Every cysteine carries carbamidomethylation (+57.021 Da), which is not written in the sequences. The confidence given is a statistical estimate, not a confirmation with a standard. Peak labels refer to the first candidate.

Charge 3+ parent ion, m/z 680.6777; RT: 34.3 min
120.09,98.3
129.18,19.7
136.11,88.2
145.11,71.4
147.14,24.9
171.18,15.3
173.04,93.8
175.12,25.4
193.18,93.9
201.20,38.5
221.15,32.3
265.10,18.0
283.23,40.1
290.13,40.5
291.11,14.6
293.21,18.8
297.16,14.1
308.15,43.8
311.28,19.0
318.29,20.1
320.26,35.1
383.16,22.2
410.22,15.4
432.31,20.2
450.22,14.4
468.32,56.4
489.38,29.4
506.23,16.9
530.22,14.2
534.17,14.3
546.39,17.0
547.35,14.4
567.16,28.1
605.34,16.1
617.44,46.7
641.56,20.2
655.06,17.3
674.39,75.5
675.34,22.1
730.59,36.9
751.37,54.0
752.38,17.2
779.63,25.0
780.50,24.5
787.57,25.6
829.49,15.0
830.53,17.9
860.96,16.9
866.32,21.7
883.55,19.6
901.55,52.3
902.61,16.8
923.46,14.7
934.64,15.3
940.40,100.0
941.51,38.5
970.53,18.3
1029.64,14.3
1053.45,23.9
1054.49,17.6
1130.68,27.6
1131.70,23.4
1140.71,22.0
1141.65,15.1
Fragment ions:
mz,ion
120.09,immonium F
129.18,y1-H2O
136.11,immonium Y
145.11,a2
147.14,y1
173.04,b2
320.26,b3
506.23,b10++
546.39,y4
617.44,y5
674.39,y6
675.34,y6 iso1
779.63,y15++
787.57,y7
829.49,b16++
860.96,y16++
883.55,y8-H2O
901.55,y8
902.61,y8 iso1
934.64,y17++
1029.64,y9
1130.68,y10
1131.70,y10 iso1
Suggested sequence: TAFYEAGGITQNIGAYHVK (confidence 99%)
Monoisotopic mass: 2039.0112 Da | Protein match: Translation initiation factor IF-2 (infB, P57458) | Position in protein: 391-409 | Observed mass: 2039.011 Da | Residues whose order the peaks leave open: T1-A2, E5-I9, H17-V18

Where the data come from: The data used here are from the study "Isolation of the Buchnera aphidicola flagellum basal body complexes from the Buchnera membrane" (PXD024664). Sample from Buchnera aphidicola str. APS (Acyrthosiphon pisum). Tests a procedure to isolate flagellum basal body complexes from the membrane of the aphid endosymbiont Buchnera aphidicola. Samples were taken at five successive purification steps (lysate, pH 10, first spin, third spin, final pellet) and analysed by proteomics to follow the enrichment of flagellum-related proteins. Recorded for this sample: strain: APS (symbiont of Acyrthosiphon pisum); material: Buchnera cells isolated from pea aphids; host: Acyrthosiphon pisum line LSR1, 4th instar. Proteolytic enzyme: trypsin. The data come from Orbitrap Fusion. Low-resolution MS/MS; allow 0.5 m/z on fragment masses.